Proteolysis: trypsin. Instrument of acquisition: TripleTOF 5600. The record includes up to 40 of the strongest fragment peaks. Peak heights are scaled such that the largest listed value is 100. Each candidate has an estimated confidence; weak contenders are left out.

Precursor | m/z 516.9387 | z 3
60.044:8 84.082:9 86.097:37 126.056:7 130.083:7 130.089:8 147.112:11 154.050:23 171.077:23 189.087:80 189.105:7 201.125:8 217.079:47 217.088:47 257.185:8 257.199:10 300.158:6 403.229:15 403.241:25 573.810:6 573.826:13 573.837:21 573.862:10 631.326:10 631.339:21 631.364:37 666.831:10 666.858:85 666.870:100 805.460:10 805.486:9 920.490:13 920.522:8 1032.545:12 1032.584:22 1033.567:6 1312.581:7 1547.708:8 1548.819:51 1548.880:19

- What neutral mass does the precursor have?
  Evaluating 3 × (m/z − 1.00728) gives 1547.794 Da.

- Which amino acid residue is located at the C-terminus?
  Lysine, written K.

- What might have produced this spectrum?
  SEADLLDIRNFGAK
Estimated probability: 99%

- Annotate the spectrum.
  147.112 y1, 805.460 y7, 403.241 y7²⁺, 920.490 y8, 1033.567 y9, 573.837 y10²⁺, 631.339 y11²⁺, 666.870 y12²⁺, 217.079 b2, 130.083 y1-NH3, 201.125 y2-NH3, 60.044 a1, 189.087 a2, 86.097 imm. L/I

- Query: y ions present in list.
  y1, y7, y8, y9, y10, y11 and y12.